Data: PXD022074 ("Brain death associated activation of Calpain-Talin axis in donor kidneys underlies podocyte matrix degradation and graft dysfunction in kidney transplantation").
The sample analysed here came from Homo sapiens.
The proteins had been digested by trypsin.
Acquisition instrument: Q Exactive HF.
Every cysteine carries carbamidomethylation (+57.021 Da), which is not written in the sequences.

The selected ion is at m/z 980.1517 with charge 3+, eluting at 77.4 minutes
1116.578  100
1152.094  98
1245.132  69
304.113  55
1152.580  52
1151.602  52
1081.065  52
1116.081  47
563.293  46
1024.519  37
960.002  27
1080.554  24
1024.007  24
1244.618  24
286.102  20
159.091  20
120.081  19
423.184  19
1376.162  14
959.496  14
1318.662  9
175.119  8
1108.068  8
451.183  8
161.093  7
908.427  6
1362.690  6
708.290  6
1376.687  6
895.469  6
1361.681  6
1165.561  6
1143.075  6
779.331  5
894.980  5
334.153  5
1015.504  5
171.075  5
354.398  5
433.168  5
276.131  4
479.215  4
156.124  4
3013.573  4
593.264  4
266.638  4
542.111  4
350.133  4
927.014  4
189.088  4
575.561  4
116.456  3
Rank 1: TSDFWAALEEASRLPVKEVMDTWTR
Match confidence: high, 99%
Modified residues: none
Molecular formula: C131H200N34O41S
Error: +0.1 ppm
Matched intensity: 70%
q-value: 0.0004
Protein match: Glutamyl aminopeptidase (ENPEP, Q07075)
Residues: 516-540
Neutral mass: 2937.433 Da
Fragment matches: immonium F 120.08 | immonium W 159.09 | a2 161.09 | b2-18 171.08 | y1 175.12 | b2 189.09 | b3-18 286.10 | b3 304.11 | internal FW 334.15 | internal SDF 350.13 | a4 423.18 | b4-18 433.17 | b4 451.18 | y4 563.29 | b6 708.29 | b7 779.33 | y15^2 894.98 | y7 908.43 | y16^2 959.50 | y16^2+i 960.00 | y17-17^2 1015.50 | y17^2 1024.01 | y18^2 1080.55 | y19^2 1116.08 | y19^2+i 1116.58 | y20-17^2 1143.08 | y20^2 1151.60 | y20^2+i 1152.09 | y9 1165.56 | y21^2 1244.62 | y11 1361.68 | y11+i 1362.69